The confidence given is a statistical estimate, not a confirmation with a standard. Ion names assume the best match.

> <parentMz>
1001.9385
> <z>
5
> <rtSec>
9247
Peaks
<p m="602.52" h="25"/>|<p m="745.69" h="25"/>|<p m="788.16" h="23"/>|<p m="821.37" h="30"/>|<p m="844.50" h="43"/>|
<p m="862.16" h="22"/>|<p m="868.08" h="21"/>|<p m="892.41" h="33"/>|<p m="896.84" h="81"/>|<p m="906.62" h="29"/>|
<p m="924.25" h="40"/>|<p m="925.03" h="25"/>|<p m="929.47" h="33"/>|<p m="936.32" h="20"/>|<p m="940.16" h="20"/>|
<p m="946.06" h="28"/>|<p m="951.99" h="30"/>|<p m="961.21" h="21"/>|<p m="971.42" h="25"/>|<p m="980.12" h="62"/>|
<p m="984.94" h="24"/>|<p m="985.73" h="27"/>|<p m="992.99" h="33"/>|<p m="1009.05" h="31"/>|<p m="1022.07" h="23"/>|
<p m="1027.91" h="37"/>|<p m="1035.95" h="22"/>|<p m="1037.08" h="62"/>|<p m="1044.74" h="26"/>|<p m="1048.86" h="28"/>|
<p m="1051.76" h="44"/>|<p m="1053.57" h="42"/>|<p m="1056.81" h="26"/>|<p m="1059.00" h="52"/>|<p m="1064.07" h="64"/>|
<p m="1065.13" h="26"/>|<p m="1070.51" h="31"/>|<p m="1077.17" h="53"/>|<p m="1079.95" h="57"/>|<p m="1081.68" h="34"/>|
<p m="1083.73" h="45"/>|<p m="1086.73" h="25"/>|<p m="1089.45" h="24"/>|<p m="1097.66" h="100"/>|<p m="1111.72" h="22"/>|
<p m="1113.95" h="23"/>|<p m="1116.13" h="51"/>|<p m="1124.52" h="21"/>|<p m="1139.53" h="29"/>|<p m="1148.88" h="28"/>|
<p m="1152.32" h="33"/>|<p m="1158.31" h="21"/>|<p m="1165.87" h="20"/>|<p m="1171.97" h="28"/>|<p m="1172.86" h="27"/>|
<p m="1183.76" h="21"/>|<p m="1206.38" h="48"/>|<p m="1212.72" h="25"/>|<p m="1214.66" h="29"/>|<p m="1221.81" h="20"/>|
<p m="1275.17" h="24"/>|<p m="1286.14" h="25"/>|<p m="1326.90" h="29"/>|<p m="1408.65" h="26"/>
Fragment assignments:
ion	m/z
b12^2+	844.50
b19^3+ or y14^2+	896.84
b14^2+	1051.76
b24^3+	1053.57
y7	1083.73
b20^2+	1408.65
Top candidate: (+229.16)-FTSEVPIRLDYHGK(+229.16)HVSM(+15.99)DQGTLAGILIGLAQLNC(+47.98)SELK(+229.16)
How sure: very low, 20%
Close rivals: (+229.16)-NQELRSLISQYQHK(+229.16)QVHGNINLLSM(+15.99)C(+57.02)LNGVIDAAVNGGIAR - very low, 15%
The fragments do not clearly separate these candidates.

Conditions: The biological source of the sample is Homo sapiens. Recorded for this sample: fraction: 18. Protease used: trypsin. Spectra were acquired by CID fragmentation; the instrument was Orbitrap Fusion Lumos. Expect fragment mass errors of up to 0.5 m/z.